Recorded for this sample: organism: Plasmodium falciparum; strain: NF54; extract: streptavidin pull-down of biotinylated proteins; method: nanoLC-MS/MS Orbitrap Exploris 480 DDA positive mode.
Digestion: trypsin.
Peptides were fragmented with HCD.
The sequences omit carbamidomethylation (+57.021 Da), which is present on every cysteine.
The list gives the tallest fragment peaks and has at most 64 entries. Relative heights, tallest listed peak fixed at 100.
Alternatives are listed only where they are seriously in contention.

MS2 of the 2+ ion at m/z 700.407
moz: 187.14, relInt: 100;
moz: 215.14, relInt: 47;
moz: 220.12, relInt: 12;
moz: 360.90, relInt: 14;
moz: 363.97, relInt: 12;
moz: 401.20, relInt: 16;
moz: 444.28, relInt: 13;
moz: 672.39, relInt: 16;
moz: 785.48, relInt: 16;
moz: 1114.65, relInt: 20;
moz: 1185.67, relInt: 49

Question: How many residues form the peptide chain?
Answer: It contains 13 residues.

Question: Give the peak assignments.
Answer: 444.28 y4; 672.39 y6; 785.48 y7; 1114.65 y10; 1185.67 y11; 215.14 b2; 401.20 b4; 187.14 a2

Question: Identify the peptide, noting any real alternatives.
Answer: TLADLTLLDSPIK [99%]

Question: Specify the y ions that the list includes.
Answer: y4, y6, y7, y10 and y11.